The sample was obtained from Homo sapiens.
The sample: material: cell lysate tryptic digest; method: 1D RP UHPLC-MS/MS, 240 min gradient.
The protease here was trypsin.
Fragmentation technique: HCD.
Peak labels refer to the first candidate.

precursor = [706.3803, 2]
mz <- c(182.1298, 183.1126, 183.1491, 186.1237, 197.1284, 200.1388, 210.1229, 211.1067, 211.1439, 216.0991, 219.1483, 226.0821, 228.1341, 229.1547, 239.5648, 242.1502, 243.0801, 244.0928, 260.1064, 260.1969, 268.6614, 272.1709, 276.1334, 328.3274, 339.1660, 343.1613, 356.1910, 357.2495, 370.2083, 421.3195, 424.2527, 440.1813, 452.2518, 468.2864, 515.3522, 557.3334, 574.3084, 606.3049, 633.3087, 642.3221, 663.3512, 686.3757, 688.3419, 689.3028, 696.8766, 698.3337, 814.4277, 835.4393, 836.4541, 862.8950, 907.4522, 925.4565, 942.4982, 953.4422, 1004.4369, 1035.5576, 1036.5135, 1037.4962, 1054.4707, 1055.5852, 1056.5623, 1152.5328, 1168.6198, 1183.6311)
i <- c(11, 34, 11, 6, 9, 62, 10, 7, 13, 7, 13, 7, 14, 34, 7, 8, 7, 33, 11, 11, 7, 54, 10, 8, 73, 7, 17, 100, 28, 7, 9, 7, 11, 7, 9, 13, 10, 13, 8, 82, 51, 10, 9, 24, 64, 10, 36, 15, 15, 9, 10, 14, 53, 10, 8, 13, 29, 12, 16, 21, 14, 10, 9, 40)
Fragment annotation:
internal-PL-28	183.1491
a2	200.1388
b2-18	210.1229
b2-17	211.1067
internal-PL	211.1439
b2	228.1341
internal-QL	242.1502
y2	260.1969
b3-17	339.1660
b3	356.1910
y3	357.2495
internal-QLQ	370.2083
b4-17	452.2518
y4-18	468.2864
y5	557.3334
y6	686.3757
p-18^2	696.8766
y7	814.4277
b8-18	907.4522
b8	925.4565
y8	942.4982
b9-18	1036.5135
b9-17	1037.4962
y9	1055.5852
y10	1183.6311
Plausible peptides:
1) QVQLQQEAEPLK at M+1 [90%]
Mods: none
Elemental formula: C61H103N17O21
Explained intensity: 52%
Taxon: Homo sapiens
Observed mass: 1410.746 Da (M+1 peak)
Order not shown by the fragments: Q1-V2, L11-K12